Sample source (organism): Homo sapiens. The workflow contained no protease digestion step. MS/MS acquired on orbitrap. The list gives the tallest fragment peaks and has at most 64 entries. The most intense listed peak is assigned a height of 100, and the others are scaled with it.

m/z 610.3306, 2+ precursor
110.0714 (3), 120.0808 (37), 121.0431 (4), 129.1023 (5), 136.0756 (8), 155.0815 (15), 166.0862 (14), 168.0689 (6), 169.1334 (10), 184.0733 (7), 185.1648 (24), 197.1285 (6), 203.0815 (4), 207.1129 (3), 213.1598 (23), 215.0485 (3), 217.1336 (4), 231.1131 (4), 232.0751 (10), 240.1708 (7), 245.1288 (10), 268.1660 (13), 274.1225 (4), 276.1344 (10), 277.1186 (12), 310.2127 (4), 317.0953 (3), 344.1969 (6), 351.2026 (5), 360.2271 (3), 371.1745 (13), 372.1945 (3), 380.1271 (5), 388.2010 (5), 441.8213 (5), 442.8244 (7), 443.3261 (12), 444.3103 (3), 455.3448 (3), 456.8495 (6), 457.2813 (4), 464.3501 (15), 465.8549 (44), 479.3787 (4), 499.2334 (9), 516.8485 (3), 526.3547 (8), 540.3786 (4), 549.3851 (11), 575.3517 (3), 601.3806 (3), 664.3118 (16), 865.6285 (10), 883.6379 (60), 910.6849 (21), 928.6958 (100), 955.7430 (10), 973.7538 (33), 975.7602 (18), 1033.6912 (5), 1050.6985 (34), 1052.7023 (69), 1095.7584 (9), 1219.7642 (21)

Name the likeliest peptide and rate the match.
IVFPVPGICQF, secure, 99%

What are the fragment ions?
immonium F = 120.0808 | y1 = 166.0862 | a2 = 185.1648 | b2 = 213.1598 | y2-H2O = 276.1344 | y2-NH3 = 277.1186 | b3 = 360.2271 | y3-NH3 = 380.1271 | b4 = 457.2813 | y6 = 664.3118

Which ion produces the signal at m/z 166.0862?
The ion y1 accounts for m/z 166.0862: the last residue (F), charge 1+.